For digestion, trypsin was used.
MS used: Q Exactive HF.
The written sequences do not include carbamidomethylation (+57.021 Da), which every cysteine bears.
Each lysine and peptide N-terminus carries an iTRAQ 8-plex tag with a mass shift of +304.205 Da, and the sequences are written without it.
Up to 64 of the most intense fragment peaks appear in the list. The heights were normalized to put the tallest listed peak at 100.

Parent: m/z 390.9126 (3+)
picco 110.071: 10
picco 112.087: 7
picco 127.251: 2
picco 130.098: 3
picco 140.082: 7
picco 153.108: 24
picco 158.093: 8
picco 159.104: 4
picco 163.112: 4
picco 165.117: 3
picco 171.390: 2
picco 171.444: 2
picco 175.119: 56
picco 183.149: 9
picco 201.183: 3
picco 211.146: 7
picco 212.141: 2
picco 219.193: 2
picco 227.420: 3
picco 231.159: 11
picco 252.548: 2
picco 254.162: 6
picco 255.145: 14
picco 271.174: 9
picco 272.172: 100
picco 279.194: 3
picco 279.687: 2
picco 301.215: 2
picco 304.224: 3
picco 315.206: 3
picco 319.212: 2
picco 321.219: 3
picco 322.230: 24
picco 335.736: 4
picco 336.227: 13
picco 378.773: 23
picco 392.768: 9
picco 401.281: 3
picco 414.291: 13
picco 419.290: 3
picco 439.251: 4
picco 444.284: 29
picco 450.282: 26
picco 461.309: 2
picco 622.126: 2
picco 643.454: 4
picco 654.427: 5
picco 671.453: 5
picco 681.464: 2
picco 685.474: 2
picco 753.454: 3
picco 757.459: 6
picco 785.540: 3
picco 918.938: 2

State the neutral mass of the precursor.
1169.716 Da, the result of (m/z minus 1.00728) times 3.

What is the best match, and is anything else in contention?
RPLLDPR
Conf.: probable
Also possible: none

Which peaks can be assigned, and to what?
175.12  y1+
272.17  y2+
461.31  b1+
231.16  b1++
279.69  b2++
671.45  b3+
336.23  b3++
392.77  b4++
450.28  b5++
158.09  y1-NH3+
254.16  y2-H2O+
255.15  y2-NH3+
271.17  b2-NH3++
654.43  b3-NH3+
643.45  a3+
439.25  internal-PLLD
112.09  imm(R-NH3)

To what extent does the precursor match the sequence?
The mass error is -2.4 ppm, as the calculated m/z is 390.9135.

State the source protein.
Leucine rich repeat containing 43 (LRRC43, A0A452FE75), residues 430 to 436; number of other genes with the same peptide: 2.